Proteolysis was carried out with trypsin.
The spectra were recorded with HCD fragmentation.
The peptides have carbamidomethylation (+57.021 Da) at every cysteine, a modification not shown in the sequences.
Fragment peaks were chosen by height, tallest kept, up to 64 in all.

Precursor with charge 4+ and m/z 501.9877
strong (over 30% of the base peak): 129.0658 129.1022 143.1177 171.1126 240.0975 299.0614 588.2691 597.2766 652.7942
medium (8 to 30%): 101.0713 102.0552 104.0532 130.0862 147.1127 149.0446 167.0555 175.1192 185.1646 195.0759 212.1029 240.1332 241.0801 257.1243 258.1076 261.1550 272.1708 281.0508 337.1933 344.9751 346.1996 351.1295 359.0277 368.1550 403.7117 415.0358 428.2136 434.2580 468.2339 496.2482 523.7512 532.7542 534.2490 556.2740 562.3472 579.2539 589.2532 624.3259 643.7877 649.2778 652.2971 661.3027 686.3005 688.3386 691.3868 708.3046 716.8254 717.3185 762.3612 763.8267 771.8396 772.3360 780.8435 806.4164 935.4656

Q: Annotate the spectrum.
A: 147.1127 (y1+ +K), 434.2580 (y3+ +MR), 562.3472 (y4+ +K), 691.3868 (y5+ +E), 346.1996 (y5++), 806.4164 (y6+ +D), 403.7117 (y6++), 935.4656 (y7+ +E), 468.2339 (y7++), 532.7542 (y8++ +E), 597.2766 (y9++ +E), 661.3027 (y10++ +Q), 171.1126 (b2+ +AV), 428.2136 (b4+ +EQ), 556.2740 (b5+ +Q), 129.1022 (y1-H2O+), 130.0862 (y1-NH3+), 337.1933 (y5-H2O++), 523.7512 (y8-H2O++), 588.2691 (y9-H2O++), 652.2971 (y10-H2O++), 652.7942 (y10-NH3++), 716.8254 (y11-NH3++), 780.8435 (y12-NH3++), 143.1177 (a2+), 240.0975 (internal EQ-H2O), 257.1243 (internal QQ), 258.1076 (internal EQ), 101.0713 (Imm-Q), 102.0552 (Imm-E), 104.0532 (Imm-M)

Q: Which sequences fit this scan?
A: AVEQQQQEEEDEKMRK
ID confidence: very high
Alternatives: none found

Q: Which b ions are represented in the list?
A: b2, b4 and b5.

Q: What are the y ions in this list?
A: y1, y3, y4, y5, y6, y7, y8, y9 and y10.

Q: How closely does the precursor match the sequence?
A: The calculated m/z equals 501.9877; accordingly, the error equals -0.1 ppm.

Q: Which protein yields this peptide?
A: Cilia- and flagella- associated protein 210 (CFAP210, Q0VFZ6), residues 284 to 299.